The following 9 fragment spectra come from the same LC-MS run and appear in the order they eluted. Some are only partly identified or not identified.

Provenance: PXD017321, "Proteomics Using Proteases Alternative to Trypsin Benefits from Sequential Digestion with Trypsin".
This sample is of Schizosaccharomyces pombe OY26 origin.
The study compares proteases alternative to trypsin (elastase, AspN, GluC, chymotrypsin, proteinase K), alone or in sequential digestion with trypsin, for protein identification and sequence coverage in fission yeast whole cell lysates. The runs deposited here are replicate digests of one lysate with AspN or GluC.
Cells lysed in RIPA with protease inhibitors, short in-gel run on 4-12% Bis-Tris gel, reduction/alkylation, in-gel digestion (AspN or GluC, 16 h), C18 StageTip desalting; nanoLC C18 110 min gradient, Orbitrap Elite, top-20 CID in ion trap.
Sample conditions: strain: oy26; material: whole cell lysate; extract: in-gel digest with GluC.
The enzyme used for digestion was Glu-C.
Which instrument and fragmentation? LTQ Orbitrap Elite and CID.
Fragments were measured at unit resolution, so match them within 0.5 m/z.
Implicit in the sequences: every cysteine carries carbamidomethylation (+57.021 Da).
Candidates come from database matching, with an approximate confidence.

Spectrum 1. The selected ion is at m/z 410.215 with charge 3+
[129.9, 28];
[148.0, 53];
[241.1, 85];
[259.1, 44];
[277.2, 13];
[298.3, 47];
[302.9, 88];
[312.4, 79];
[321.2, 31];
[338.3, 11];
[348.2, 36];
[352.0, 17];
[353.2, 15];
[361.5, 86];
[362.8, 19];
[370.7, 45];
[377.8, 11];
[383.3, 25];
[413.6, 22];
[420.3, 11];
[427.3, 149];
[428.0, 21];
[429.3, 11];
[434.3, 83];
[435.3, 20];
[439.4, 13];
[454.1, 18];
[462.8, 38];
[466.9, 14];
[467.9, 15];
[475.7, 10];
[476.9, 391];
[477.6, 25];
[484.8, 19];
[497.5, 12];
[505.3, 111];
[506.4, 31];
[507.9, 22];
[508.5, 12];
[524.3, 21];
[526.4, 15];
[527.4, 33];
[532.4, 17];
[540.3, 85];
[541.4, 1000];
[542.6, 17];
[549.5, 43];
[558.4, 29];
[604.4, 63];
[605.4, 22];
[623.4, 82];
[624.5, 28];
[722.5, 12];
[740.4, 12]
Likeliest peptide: IFRADHLVEE
Conf.: 0.95
Species: Schizosaccharomyces pombe
Peak labels: y1 = 148.0 | y2-H2O = 259.1 | b9+++ or b6-H2O++ = 361.5 | b6++ = 370.7 | b7++ = 427.3 | b8++ = 476.9 | b9++ = 541.4 | y9++ = 558.4

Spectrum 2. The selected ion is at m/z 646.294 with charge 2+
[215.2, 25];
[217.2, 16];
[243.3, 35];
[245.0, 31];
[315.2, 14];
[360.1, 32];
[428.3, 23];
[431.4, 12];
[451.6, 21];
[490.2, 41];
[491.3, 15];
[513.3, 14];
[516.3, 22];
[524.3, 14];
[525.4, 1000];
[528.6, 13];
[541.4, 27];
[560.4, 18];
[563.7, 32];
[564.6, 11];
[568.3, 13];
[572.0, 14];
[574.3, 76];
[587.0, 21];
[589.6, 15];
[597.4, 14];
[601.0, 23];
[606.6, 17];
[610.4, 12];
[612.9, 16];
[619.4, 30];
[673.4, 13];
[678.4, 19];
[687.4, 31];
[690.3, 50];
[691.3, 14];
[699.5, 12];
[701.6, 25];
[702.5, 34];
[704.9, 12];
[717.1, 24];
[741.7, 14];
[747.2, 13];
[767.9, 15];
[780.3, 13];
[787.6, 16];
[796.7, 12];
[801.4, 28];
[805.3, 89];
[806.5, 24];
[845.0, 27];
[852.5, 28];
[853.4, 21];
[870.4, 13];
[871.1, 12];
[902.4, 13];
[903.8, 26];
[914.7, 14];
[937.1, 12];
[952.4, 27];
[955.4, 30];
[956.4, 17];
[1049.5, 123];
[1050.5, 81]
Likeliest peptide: IEPFDAEGERE
Conf.: 0.99
Species: Schizosaccharomyces pombe
Peak labels: a2 = 215.2 | b2 = 243.3 | y4 = 490.2 | y4 isotope = 491.3 | y9++ = 525.4 | a5 = 574.3 | y5 = 619.4 | y6 = 690.3 | y6 isotope = 691.3 | y7 = 805.3 | y7 isotope = 806.5 | y8 = 952.4 | y9 = 1049.5 | y9 isotope = 1050.5

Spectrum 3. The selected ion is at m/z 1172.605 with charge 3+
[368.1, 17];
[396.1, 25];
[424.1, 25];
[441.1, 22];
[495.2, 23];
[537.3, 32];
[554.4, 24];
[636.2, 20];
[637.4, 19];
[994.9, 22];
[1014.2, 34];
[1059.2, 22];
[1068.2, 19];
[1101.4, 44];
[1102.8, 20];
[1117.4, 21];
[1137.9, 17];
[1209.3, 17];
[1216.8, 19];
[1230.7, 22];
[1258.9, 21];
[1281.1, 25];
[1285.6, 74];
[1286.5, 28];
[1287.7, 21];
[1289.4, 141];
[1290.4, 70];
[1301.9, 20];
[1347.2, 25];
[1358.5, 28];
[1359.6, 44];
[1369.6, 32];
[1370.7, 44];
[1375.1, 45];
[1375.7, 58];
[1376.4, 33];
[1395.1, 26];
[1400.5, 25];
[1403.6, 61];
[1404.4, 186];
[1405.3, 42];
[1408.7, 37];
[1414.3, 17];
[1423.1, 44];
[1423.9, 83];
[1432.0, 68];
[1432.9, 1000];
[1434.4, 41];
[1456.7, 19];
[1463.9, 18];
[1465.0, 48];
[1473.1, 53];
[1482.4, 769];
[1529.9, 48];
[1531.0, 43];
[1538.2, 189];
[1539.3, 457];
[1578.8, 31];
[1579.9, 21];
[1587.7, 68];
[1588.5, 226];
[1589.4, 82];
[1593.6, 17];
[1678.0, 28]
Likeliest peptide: AGNVVIVGGGDTATVAKKYGKEDALSHVSTGGGASLE
Conf.: 0.90
Species: Schizosaccharomyces pombe
Peak labels: b5-NH3 = 424.1 | b5 = 441.1 | b6-NH3 = 537.3 | b6 = 554.4 | y12 = 1101.4 | y14 = 1285.6 | y14 isotope = 1286.5 | y26++ = 1289.4 | b28++ = 1369.6 | y15 = 1400.5 | y29++ = 1403.6 | y32++ = 1538.2

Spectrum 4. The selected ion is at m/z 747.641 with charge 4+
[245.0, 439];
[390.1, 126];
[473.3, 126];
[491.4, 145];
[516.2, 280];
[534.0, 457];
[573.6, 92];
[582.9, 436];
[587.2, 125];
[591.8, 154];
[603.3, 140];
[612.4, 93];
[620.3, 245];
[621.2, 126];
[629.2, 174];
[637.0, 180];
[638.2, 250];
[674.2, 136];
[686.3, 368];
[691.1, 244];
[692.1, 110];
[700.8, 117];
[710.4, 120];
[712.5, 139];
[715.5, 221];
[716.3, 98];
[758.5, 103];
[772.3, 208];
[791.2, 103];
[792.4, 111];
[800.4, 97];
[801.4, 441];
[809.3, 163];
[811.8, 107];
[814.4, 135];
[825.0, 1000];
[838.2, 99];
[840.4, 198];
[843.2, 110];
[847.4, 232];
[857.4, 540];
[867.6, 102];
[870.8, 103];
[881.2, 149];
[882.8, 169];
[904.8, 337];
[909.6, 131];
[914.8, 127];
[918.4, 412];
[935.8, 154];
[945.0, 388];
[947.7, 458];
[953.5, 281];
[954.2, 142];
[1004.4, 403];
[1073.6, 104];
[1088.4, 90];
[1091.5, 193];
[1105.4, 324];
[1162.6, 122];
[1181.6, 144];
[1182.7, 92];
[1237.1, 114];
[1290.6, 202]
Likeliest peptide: LIAAGNEKLATVPSGGAAAAAAPAAAGGAAPAAEE
Conf.: 0.90
Species: Schizosaccharomyces pombe
Peak labels: b10++ = 491.4 | y5 = 516.2 | y6 = 587.2 | y8 = 715.5 | y8 isotope = 716.3 | y9 = 772.3 | y10 = 843.2 | b19++ = 847.4 | b20++ = 882.8 | b21++ = 918.4 | b25++ = 1073.6 | b12 = 1181.6 | b12 isotope = 1182.7 | b30++ = 1237.1

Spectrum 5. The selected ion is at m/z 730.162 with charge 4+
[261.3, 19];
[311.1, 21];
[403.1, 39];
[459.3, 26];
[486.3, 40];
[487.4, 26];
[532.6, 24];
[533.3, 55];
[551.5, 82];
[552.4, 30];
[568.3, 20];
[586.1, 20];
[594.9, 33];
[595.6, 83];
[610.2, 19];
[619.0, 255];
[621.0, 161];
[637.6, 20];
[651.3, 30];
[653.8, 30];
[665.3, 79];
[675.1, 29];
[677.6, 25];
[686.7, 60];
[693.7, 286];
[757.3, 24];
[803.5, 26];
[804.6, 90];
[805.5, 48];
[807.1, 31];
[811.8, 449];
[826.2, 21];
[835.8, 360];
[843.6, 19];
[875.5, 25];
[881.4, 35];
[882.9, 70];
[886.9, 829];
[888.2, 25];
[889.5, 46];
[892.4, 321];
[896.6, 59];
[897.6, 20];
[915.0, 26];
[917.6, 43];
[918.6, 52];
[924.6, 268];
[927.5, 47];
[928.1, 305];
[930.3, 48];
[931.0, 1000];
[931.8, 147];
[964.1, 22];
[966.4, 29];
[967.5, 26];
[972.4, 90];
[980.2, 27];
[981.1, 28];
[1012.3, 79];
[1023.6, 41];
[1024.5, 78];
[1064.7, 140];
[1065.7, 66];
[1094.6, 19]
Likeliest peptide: LVRDNKLIGNFQLTGIAPAPKGQPQIE
Conf.: 0.90
Species: Schizosaccharomyces pombe
Peak labels: y4 = 486.3 | b15-H2O+++ = 551.5 | b17+++ = 619.0 | b14++ = 807.1 | b23+++ = 811.8 | b15++ = 835.8 | b25+++ = 886.9 | b16++ = 892.4 | y8 = 896.6 | y8 isotope = 897.6 | a8 or b26+++ = 924.6 | y10 = 1064.7 | y10 isotope = 1065.7

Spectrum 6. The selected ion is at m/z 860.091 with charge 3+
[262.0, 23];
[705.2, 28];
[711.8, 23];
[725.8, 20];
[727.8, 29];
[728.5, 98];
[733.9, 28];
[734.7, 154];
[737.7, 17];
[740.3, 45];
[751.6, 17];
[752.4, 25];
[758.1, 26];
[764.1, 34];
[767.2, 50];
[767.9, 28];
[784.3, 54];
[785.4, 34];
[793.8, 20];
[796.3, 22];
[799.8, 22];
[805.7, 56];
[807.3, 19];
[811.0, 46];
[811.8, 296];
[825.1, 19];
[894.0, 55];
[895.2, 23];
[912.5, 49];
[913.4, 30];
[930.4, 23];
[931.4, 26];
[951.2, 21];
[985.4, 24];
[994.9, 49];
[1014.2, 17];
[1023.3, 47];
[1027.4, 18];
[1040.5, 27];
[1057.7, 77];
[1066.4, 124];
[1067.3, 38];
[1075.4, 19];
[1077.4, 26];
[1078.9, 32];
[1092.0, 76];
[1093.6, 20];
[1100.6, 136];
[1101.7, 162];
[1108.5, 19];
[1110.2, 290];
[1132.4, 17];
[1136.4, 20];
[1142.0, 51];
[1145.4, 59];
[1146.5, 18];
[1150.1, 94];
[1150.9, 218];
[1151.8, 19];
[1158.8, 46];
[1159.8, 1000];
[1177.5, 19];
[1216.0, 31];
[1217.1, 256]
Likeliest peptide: [Gln->pyro-Glu]-QLKTTNDKPVFFVFHGGSGSSVNE
Conf.: 0.90
Species: Schizosaccharomyces pombe
Peak labels: y2 = 262.0 | b7 = 784.3 | y10 = 930.4 | b20++ = 1066.4 | y11 = 1077.4 | b21-H2O++ = 1100.6 | b22-H2O++ = 1150.1 | b23++ = 1216.0

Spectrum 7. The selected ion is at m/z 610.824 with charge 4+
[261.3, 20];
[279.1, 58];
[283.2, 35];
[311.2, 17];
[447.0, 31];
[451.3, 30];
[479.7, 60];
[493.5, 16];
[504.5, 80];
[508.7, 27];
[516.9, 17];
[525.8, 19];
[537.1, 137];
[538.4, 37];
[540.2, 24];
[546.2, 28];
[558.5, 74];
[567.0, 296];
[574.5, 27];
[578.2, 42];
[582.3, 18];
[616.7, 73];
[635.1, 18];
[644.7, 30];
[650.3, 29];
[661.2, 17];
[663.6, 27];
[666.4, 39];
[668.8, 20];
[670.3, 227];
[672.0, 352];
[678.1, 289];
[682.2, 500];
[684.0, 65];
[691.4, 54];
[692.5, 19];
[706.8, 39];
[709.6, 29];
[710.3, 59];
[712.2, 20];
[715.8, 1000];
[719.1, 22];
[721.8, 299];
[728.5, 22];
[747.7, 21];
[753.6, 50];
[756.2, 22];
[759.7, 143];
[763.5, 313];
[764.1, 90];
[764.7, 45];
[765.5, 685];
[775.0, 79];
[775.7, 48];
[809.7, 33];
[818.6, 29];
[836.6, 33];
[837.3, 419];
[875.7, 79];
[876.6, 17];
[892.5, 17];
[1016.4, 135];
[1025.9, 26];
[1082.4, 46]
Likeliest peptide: MSKHVERPIIFPISNPTTLME
Conf.: 0.99
Species: Schizosaccharomyces pombe
Peak labels: y2 = 279.1 | b11++ = 670.3 | b18-H2O+++ or b18-NH3+++ = 678.1 | y6 = 691.4 | y6 isotope = 692.5 | b19+++ = 721.8 | b20+++ = 765.5 | b13++ = 775.0 | b14++ = 818.6

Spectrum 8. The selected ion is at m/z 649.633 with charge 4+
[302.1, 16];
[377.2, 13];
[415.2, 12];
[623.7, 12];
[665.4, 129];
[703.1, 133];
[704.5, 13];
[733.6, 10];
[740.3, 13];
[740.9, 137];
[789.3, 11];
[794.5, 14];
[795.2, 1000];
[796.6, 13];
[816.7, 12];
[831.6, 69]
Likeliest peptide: NVYLLGTSLARPIIARRQIQIAE
Conf.: 0.80
Peak labels: y18+++ = 665.4 | y19+++ = 703.1 | y20+++ = 740.9 | y21+++ = 795.2 | b8-NH3 = 831.6

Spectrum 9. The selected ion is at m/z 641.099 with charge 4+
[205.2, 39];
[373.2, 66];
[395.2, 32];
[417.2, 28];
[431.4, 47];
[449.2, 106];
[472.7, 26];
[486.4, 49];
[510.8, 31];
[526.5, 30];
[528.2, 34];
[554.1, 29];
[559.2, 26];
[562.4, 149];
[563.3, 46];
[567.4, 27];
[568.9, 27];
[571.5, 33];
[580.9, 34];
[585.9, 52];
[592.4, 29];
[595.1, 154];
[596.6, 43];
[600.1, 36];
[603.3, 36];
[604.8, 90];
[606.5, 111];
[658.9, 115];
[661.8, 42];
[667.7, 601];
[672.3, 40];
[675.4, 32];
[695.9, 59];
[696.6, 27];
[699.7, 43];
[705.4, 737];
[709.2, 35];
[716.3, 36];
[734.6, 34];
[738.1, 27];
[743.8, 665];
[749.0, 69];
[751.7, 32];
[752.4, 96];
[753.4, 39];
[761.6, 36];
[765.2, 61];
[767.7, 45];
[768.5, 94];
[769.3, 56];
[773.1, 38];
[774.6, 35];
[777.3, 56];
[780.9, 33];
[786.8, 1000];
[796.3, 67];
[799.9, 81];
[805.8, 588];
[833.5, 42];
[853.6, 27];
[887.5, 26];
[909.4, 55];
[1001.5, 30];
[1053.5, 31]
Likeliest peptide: ARGYTGQVKQVKVLGVMALLDEGE
Conf.: 0.98
Species: Schizosaccharomyces pombe
Peak labels: y2 = 205.2 | y4 = 449.2 | y5 = 562.4 | y5 isotope = 563.3 | b11++ = 595.1 | b6 = 606.5 | b12++ = 658.9 | b19+++ = 667.7 | y6 = 675.4 | b20+++ = 705.4 | b21+++ = 743.8 | b14++ = 765.2 | b22+++ = 786.8 | b23+++ = 805.8 | b8 = 833.5